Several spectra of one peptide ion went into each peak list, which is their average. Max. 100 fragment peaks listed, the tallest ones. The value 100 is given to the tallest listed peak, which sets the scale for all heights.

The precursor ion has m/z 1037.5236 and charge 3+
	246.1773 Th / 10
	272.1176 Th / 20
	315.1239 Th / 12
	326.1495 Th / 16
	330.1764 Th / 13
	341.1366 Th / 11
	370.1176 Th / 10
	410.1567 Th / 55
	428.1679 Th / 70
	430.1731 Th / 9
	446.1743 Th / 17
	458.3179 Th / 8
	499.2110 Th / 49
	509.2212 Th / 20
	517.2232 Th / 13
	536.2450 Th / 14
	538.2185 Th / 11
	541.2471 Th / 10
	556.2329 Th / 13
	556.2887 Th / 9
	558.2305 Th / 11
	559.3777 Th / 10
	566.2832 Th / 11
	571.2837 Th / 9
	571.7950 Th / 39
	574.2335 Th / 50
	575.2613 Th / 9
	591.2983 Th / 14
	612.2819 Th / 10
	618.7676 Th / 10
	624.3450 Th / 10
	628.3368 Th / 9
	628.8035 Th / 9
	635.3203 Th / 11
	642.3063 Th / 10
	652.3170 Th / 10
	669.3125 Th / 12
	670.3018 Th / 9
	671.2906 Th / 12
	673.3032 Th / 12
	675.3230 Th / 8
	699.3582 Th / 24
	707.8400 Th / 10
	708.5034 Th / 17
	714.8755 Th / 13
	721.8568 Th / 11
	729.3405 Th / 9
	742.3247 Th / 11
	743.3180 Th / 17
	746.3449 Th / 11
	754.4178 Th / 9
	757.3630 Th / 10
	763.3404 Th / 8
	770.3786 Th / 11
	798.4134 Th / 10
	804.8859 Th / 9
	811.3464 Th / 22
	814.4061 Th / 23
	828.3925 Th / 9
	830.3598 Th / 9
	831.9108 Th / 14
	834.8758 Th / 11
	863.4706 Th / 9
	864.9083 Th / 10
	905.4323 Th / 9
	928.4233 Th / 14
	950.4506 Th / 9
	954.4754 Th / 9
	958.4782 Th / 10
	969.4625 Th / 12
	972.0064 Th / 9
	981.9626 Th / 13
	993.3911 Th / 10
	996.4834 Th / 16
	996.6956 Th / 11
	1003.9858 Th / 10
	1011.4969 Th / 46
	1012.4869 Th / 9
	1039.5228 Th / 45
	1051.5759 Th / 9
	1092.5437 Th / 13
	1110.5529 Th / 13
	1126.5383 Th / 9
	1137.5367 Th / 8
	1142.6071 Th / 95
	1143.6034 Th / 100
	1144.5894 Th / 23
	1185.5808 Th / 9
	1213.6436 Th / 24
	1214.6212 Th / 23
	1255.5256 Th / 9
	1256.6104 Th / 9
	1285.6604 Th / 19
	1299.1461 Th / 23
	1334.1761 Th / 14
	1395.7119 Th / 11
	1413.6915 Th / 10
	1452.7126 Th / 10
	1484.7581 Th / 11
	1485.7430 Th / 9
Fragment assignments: 246.1773 is y(2); 458.3179 is y(4); 559.3777 is y(5); 1142.6071 is y(10); 571.7950 is y(10)^2; 1213.6436 is y(11); 1413.6915 is y(13); 1484.7581 is y(14); 863.4706 is y(17)^2; 272.1176 is b(3); 446.1743 is b(5); 517.2232 is b(6); 574.2335 is b(7); 671.2906 is b(8); 928.4233 is b(11); 1185.5808 is b(14); 1395.7119 is y(13)-18; 954.4754 is y(19)-18^2; 341.1366 is b(4)-18; 428.1679 is b(5)-18; 499.2110 is b(6)-18; 556.2329 is b(7)-18; 811.3464 is b(10)-18; 541.2471 is internal-PSAVDA; 1143.6034 is y(10) iso1; 1144.5894 is y(10) iso2; 1485.7430 is y(14) iso1
Suggested sequence: [Acetyl]-AASSSAGPSAVDAASLAAVAEAAPPEEMTLVVK
Confidence in the match: 0.90
Mods: acetylation on the N-terminus; Calculated monoisotopic mass: 3109.5489 Da; Explained intensity: 41%; Cleavages seen: 15 of 32; Order taken from the database: A1-S3, S9-V11, D12-A14, S15-L16, A17-V19, E21-A22, P24-M28, L30-V31, V32-K33

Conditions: The analysed material came from Zea mays. Fragmentation was done with CID.